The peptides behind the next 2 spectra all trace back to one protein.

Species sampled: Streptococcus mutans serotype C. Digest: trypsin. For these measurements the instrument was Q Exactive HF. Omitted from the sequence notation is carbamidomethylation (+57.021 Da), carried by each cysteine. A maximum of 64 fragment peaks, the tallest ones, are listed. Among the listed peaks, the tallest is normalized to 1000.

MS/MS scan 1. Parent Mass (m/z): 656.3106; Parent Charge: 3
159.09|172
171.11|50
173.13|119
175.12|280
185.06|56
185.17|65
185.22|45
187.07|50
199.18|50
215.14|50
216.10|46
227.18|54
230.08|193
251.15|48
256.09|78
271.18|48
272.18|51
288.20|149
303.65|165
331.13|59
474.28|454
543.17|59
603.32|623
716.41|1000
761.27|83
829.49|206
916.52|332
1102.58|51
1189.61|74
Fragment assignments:
175.12 → y1 +R
288.20 → y2 +I
474.28 → y3 +W
603.32 → y4 +E
716.41 → y5 +L
829.49 → y6 +I
916.52 → y7 +S
1102.58 → y9 +GE
1189.61 → y10 +S
230.08 → b2 +DN
331.13 → b3 +T
271.18 → y2-NH3
543.17 → b5-NH3
761.27 → b7-NH3
187.07 → int. GE
199.18 → int. IL-CO
216.10 → int. NT
227.18 → int. IL
159.09 → W immonium
Top candidate: DNTNDFASGESILEWIR
Conf.: confident
Not ruled out: none close

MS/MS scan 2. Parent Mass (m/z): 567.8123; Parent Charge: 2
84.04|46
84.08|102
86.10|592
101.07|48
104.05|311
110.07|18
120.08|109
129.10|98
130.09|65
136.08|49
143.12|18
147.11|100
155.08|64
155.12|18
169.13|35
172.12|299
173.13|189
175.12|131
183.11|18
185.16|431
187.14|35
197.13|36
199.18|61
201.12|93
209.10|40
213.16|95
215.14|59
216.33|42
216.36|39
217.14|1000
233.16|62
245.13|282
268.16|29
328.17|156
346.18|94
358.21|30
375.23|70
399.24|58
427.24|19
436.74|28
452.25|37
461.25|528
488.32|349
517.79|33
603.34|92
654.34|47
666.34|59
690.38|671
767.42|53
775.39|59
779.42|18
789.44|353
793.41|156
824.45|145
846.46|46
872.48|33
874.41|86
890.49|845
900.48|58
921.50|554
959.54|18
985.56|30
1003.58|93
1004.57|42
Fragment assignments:
175.12 → y1 +R
375.23 → y3 +SL
488.32 → y4 +I
603.34 → y5 +D
690.38 → y6 +S
789.44 → y7 +V
890.49 → y8 +T
1003.58 → y9 +L
245.13 → b2 +ML
346.18 → b3 +T
358.21 → y3-NH3
872.48 → y8-H2O
436.74 → y8-H2O^2
985.56 → y9-H2O
328.17 → b3-H2O
427.24 → b4-H2O
217.14 → a2
173.13 → int. TV-CO
183.11 → int. TV-H2O
187.14 → int. LT-CO
197.13 → int. LT-H2O
201.12 → int. TV
215.14 → int. LT
86.10 → L/I immonium
104.05 → M immonium
Top candidate: MLTVSDISLR
Conf.: confident
Not ruled out: none close

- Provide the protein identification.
  ATP-binding cassette domain-containing protein (IGS65_007565, A0AAX1K2G8).

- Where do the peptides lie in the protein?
  MLTVSDISLR (1-10), DNTNDFASGESILEWIR (389-405).

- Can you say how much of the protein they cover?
  Of 539 residues, they cover 27 (5%).